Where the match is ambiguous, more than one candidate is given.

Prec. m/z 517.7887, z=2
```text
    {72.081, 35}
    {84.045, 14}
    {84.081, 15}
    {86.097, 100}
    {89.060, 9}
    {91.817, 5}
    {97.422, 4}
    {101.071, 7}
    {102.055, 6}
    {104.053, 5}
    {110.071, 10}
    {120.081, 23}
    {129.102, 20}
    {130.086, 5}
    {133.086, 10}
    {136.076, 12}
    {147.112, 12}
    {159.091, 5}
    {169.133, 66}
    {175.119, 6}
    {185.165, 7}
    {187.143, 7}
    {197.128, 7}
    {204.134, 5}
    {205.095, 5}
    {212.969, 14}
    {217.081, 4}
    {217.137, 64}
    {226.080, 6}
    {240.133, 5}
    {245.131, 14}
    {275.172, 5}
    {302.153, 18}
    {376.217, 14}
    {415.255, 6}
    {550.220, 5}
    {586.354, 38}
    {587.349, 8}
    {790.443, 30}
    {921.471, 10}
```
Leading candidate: LMGFPLTAGK - 0.99
Error: -0.2 ppm; Explained intensity: 58%; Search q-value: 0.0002; Protein match: Carboxylic ester hydrolase (BREH1, F6RL89); Observed mass: 1033.563 Da
Interpreted peaks: y1 (147.112), y2 (204.134), y3 (275.172), y4 (376.217), y6 (586.354), y8 (790.443), b2 (245.131), b3 (302.153), y1-H2O (129.102), y1-NH3 (130.086), a2 (217.137), int. GF (205.095), imm(K-NH3) (84.081), imm(L/I) (86.097), imm(M) (104.053), imm(F) (120.081)

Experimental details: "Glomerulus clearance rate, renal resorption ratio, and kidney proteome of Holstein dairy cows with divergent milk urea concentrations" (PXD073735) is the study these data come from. Sample organism: Bos taurus. Sample details: strain: German Holstein; material: kidney cortex and medulla; medium: total mixed ration, 15% crude protein. Proteins were cut into peptides with trypsin. The measurements were made on Q Exactive HF.